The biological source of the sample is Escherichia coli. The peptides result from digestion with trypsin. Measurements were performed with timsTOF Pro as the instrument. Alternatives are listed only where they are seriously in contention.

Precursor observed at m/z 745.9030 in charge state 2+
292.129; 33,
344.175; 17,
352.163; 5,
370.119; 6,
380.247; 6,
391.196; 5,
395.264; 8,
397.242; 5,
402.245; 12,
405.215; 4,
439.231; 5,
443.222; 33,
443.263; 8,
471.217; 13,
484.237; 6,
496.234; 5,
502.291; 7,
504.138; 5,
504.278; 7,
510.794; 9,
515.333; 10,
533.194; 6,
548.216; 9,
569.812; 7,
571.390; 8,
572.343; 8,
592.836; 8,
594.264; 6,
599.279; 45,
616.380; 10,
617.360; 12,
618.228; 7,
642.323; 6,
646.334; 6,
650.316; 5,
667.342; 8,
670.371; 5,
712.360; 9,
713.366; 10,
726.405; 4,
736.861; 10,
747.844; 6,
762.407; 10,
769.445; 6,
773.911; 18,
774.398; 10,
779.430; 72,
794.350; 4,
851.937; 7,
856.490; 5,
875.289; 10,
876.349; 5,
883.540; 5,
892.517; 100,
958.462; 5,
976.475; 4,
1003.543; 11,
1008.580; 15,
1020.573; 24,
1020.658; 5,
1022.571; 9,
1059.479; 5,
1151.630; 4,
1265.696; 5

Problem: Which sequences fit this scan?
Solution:
1. (pyro)-QPVYQLYTLLNR | 99%

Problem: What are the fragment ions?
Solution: int. YQ 292.13; int. VYQ 391.20; y3 402.25; b4 471.22; int. VYQL 504.28; y8²⁺ 510.79; y4 515.33; b5 599.28; y5 616.38; b6 712.36; y6-NH3 762.41; y6 779.43; y7 892.52; b8-H2O 958.46; b8 976.48; y8-NH3 1003.54; y8 1020.57; y10-NH3 1265.70

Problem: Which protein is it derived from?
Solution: Probable ketoamine kinase YniA (yniA, P58065), residues 253 to 264.

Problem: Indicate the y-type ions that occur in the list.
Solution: y3, y4, y5, y6, y7 and y8.

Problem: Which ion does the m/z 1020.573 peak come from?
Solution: For m/z 1020.573, the assignment is y8: the last 8 residues (QLYTLLNR), charge 1+.

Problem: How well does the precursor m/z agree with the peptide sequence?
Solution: A theoretical m/z of 745.9037 puts the error at -1.0 ppm.